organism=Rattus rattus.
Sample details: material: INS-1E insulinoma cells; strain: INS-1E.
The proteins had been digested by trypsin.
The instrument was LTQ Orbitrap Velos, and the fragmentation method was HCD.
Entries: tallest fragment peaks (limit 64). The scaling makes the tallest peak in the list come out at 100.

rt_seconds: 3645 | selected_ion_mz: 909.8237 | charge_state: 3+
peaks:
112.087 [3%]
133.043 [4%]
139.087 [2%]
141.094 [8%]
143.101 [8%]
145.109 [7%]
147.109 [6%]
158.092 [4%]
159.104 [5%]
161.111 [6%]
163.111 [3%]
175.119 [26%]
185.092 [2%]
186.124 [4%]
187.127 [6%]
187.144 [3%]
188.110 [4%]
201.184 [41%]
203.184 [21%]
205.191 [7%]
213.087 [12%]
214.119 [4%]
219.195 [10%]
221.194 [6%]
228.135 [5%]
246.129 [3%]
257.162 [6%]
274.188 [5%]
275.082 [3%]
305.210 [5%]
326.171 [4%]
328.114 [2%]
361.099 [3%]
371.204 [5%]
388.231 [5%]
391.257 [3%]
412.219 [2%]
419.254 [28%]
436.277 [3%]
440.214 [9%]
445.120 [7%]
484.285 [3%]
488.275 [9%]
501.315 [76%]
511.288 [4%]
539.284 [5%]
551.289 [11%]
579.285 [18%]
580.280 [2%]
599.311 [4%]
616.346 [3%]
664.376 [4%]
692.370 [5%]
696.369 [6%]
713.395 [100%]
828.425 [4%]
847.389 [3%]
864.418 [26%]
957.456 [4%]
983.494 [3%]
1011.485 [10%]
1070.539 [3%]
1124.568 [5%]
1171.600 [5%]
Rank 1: [iTRAQ8plex]-NC[Carbamidomethyl]IGDFLK[iTRAQ8plex]TLEDPDLNVR, very strong
Modified residues: an iTRAQ 8-plex tag on the N-terminus, carbamidomethylation on C2 and an iTRAQ 8-plex tag on K8
Chemical formula: C105[13C]14H195N31[15N]2O37S
Error: -1.1 ppm
Matched intensity: 71%
Cleavages seen: 16 of 17
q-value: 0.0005
Observed mass: 2726.449 Da
Order not fixed by the main ion series: G4-D5
Peak identities: imm. R-NH3 at 112.087 | imm. C(cam) at 133.043 | y1-NH3 at 158.092 | y1 at 175.119 | internal DP-CO at 185.092 | internal NV-CO at 186.124 | internal DP at 213.087 | internal NV at 214.119 | internal LN at 228.135 | y2-NH3 at 257.162 | y2 at 274.188 | whole tag at 305.210 | internal PDL at 326.171 | internal DPD at 328.114 | y3-NH3 at 371.204 | y3 at 388.231 | a1 at 391.257 | b1 at 419.254 | internal PDLN at 440.214 | y4-NH3 at 484.285 | y4 at 501.315 | internal PDLNV at 539.284 | a2 at 551.289 | b2 at 579.285 | b2 isotope at 580.280 | y5-NH3 at 599.311 | y5 at 616.346 | a3 at 664.376 | b3 at 692.370 | y6-NH3 at 696.369 | y6 at 713.395 | y7 at 828.425 | b5-NH3 at 847.389 | b5 at 864.418 | y8 at 957.456 | a6 at 983.494 | b6 at 1011.485 | y9 at 1070.539 | b7 at 1124.568 | y10 at 1171.600